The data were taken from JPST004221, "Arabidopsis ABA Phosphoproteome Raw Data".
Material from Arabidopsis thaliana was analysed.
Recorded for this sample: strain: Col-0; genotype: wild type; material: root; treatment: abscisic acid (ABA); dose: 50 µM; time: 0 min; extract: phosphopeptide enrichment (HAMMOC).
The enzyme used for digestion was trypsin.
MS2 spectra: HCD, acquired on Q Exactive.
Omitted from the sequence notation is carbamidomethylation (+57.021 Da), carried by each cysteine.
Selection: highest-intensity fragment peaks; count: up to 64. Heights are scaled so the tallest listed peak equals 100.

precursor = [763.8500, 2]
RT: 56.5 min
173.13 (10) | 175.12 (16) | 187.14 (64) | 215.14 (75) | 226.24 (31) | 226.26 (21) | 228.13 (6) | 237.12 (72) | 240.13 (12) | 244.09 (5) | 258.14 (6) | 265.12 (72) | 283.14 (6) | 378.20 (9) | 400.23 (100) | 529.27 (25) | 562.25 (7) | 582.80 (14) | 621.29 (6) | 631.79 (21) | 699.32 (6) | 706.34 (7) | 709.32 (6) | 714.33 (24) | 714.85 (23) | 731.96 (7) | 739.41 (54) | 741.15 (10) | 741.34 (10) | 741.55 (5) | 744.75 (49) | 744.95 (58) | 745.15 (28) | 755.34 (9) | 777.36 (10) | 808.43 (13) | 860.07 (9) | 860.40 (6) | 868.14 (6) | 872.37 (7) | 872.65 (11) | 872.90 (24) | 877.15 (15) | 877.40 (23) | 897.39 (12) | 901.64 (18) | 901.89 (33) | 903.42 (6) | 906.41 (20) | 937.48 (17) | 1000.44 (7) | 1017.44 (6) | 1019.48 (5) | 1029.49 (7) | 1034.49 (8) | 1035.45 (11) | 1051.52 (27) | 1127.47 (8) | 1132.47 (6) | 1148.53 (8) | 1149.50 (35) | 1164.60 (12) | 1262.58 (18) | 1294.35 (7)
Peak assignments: 175.12 is y(1)+; 400.23 is y(3)+; 529.27 is y(4)+; 739.41 is y(6)+; 906.41 is y(7)+; 1035.45 is y(8)+; 1149.50 is y(9)+; 1262.58 is y(10)+; 631.79 is y(10)++; 265.12 is b(2)+; 378.20 is b(3)+; 621.29 is b(5)+; 1127.47 is b(9)+; 808.43 is y(7)-H3PO4+; 937.48 is y(8)-H3PO4+; 1017.44 is y(8)-H2O+; 1051.52 is y(9)-H3PO4+; 1132.47 is y(9)-NH3+; 1164.60 is y(10)-H3PO4+; 582.80 is y(10)-H3PO4++; 1029.49 is b(9)-H3PO4+; 237.12 is a(2)+; 755.34 is prec-NH3++; 228.13 is internal IN; 244.09 is internal NE
Top candidate: TYINES[Phospho]PIEPQR 99%
Molecular formula: C63H100N17O25P
Precursor mass error: +2.7 ppm
Explained intensity: 47%
Backbone bonds with an ion: 8 of 11
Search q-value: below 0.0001
Order not shown by the fragments: T1-Y2, P7-I8, P10-Q11